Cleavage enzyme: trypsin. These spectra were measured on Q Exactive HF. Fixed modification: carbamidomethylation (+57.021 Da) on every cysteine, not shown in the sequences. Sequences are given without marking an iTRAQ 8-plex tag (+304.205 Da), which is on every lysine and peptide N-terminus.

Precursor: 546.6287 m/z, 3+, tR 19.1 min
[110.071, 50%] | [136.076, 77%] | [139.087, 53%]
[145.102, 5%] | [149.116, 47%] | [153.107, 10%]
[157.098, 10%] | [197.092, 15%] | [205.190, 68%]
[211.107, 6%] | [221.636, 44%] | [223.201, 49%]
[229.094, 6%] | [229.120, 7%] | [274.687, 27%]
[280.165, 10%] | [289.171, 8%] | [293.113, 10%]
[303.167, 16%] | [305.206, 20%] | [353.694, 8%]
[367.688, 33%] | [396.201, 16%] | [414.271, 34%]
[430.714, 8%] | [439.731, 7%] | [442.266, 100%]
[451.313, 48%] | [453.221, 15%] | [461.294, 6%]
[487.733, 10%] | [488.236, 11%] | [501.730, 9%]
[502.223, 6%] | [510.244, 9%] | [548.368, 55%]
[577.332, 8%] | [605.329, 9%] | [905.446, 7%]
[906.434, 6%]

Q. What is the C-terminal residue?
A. It is lysine (K).

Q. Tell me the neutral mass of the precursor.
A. 1636.864 Da, the result of (m/z minus 1.00728) times 3.

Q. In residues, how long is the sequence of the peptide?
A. Peptide length = 9 residues.

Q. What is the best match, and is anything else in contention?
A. HYEGNNAPK
Reliability: 99%
Alternative assignments: nothing close

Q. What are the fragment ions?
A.
- 442.27: b(1)
- 136.08: Y immonium
- 548.37: y(2)
- 110.07: H immonium
- 451.31: y(1)
- 221.64: b(1)^2+
- 414.27: a(1)
- 367.69: b(3)^2+
- 274.69: y(2)^2+
- 303.17: b(2)^2+
- 396.20: b(4)^2+
- 453.22: b(5)^2+
- 293.11: int YE
- 501.73: b(6)-NH3^2+
- 510.24: b(6)^2+
- 605.33: b(2)
- 577.33: a(2)
- 905.45: b(5)

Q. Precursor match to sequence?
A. The theoretical m/z is 546.6334, which gives an error of -8.5 ppm.

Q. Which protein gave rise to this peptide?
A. Haptoglobin (A0A8C2PHJ0), residues 441 to 449 (other genes whose proteins hold it: 6).

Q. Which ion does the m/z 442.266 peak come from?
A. That's b(1) at m/z 442.266, in other words the first residue (H), charge 1+.

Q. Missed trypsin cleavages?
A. None.